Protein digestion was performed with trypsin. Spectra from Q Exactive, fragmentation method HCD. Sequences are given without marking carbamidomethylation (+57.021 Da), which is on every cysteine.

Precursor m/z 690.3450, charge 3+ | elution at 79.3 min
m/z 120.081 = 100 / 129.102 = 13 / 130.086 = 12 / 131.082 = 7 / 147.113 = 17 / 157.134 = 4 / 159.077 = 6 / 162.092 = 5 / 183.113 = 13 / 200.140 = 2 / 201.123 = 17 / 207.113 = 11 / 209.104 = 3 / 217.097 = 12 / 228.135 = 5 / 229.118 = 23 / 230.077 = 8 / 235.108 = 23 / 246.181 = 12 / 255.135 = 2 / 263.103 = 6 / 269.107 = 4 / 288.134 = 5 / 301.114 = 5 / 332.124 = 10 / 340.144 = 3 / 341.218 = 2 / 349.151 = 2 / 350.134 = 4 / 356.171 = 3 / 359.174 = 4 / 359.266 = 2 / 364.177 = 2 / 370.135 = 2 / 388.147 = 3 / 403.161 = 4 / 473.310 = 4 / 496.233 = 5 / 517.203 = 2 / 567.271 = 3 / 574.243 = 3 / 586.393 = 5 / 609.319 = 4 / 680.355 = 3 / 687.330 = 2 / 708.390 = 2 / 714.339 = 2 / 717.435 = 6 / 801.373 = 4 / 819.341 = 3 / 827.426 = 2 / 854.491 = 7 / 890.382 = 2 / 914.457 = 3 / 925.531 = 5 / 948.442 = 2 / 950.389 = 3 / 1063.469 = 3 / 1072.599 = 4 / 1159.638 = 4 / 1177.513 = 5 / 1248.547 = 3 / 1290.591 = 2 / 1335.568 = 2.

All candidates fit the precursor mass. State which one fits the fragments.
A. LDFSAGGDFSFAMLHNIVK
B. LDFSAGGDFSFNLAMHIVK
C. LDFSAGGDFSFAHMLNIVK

C, i.e. LDFSAGGDFSFAHMLNIVK.

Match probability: 99%
What each peak is: {"120.08": "F immonium", "129.10": "y1-H2O", "130.09": "y1-NH3", "131.08": "int. SA-CO", "147.11": "y1", "159.08": "int. SA", "200.14": "int. LN-CO", "201.12": "a2", "207.11": "int. FS-CO", "209.10": "int. AH", "217.10": "int. FS-H2O", "228.14": "int. LN", "229.12": "b2", "230.08": "int. GGD", "235.11": "int. FS", "246.18": "y2", "263.10": "int. DF", "269.11": "int. HM", "301.11": "int. AGGD", "332.12": "int. DFS-H2O", "340.14": "int. AHM", "341.22": "int. LNI", "350.13": "int. DFS", "356.17": "int. FAH", "359.17": "int. MLN", "359.27": "y3", "473.31": "y4", "496.23": "int. HMLN", "586.39": "y5", "717.44": "y6", "854.49": "y7", "925.53": "y8", "1072.60": "y9", "1159.64": "y10"}